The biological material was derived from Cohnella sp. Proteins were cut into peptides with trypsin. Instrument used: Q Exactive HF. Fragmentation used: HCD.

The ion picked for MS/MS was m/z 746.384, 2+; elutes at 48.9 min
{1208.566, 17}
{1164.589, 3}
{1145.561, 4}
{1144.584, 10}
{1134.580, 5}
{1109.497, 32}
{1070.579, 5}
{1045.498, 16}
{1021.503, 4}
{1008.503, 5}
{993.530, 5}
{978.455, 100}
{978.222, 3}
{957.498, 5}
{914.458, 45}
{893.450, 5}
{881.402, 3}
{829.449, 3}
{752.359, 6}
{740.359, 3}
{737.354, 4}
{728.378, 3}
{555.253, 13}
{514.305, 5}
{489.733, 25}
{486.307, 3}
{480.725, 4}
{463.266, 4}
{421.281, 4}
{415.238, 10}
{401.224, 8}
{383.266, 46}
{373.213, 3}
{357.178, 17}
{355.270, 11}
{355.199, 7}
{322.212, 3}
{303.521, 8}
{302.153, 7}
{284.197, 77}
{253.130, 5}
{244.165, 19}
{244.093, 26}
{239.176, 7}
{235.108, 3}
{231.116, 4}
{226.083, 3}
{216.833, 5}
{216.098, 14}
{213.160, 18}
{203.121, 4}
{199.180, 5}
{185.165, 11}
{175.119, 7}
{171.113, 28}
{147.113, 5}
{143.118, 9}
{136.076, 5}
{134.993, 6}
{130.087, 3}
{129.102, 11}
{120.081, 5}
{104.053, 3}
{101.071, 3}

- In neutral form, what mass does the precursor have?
  That works out to 1490.753 Da: (m/z − 1.00728) × 2.

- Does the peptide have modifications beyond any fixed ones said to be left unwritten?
  Yes, the peptide is modified: oxidation on M9.

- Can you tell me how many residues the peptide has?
  The peptide has 13 residues.

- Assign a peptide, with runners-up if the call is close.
  AVIVMPETM[Oxidation]SLER [confident, 99%]

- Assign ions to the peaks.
  imm M 104.053
a2 143.118
b2 171.113
y1 175.119
internal VI-CO 185.165
internal VM-CO 203.121
internal VI 213.160
internal VM 231.116
b3 284.197
a4 355.270
b4 383.266
y8-H2O^2 480.725
y8^2 489.733
b5 514.305
y9^2 555.253
y6 752.359
y7 881.402
y8-CH4SO 914.458
y8 978.455
y9-CH4SO 1045.498
y9 1109.497
y10 1208.566

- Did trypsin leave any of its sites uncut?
  No missed cleavages.